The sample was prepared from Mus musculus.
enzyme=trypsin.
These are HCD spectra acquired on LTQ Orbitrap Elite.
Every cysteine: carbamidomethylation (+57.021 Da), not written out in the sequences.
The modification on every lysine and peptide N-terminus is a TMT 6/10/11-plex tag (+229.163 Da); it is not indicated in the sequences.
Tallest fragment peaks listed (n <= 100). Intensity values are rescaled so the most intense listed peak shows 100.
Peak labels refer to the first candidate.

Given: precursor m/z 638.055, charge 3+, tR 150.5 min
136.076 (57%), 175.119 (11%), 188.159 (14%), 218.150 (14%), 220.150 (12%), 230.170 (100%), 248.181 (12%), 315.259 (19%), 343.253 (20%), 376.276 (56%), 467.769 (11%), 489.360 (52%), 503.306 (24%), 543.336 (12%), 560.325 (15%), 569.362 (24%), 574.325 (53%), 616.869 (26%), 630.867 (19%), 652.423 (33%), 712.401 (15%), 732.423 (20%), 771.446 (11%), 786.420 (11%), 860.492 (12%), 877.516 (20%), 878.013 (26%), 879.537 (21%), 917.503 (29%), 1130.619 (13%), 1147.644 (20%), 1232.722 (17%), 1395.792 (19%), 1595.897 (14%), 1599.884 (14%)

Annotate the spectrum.
y1 +K: 376.276
y2 +I: 489.360
y3 +Y: 652.423
b1 +I: 343.253
b5: 877.516
b6(2+) +G: 467.769
b8 +VN: 1147.644
b8(2+): 574.325
b9(2+) +L: 630.867
b10(2+) +Y: 712.401
b3-NH3: 569.362
b4-NH3: 732.423
b6-NH3: 917.503
b8-NH3: 1130.619
a1: 315.259
Imm-Y: 136.076
intact tag: 230.170

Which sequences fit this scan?
ISRYQGVNLYIK
Chance of being right: 99%

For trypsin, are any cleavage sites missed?
1, C-terminal to R3.

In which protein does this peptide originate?
Polyadenylate-binding protein (Pabpc4, Q6PHQ9), residues 288 to 299.